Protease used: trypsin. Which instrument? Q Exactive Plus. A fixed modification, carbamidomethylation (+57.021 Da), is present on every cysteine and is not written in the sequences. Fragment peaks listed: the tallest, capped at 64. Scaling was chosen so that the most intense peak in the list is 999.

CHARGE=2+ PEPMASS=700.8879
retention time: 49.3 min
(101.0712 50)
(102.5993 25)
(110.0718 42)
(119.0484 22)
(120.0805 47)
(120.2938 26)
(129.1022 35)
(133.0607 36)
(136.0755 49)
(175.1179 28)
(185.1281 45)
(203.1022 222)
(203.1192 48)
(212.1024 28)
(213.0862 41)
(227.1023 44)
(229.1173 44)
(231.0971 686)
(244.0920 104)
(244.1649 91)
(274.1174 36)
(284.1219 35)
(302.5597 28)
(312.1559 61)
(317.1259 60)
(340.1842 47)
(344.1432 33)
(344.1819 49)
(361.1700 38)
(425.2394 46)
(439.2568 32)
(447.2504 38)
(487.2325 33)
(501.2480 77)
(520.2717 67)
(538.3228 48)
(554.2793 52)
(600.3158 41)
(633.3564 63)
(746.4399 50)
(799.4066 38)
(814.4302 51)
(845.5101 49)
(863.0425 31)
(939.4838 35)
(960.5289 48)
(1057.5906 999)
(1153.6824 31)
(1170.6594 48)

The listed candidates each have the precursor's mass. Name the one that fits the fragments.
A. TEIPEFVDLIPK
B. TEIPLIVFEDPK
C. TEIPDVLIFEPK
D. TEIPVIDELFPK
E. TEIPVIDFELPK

TEIPDVLIFEPK, candidate C. Totals of matched b and y ions: 6 for A, 6 for B, 10 for C, 7 for D and 7 for E.

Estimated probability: 0.99
Identified fragments: 120.0805 is imm(F), 129.1022 is y1-H2O, 203.1022 is a2, 213.0862 is b2-H2O, 227.1023 is internal-EP, 231.0971 is b2, 244.1649 is y2, 312.1559 is internal-PDV, 340.1842 is internal-EIP, 344.1819 is b3, 425.2394 is internal-IPDV, 520.2717 is y4, 538.3228 is internal-PDVLI, 633.3564 is y5, 746.4399 is y6, 845.5101 is y7, 960.5289 is y8, 1057.5906 is y9, 1170.6594 is y10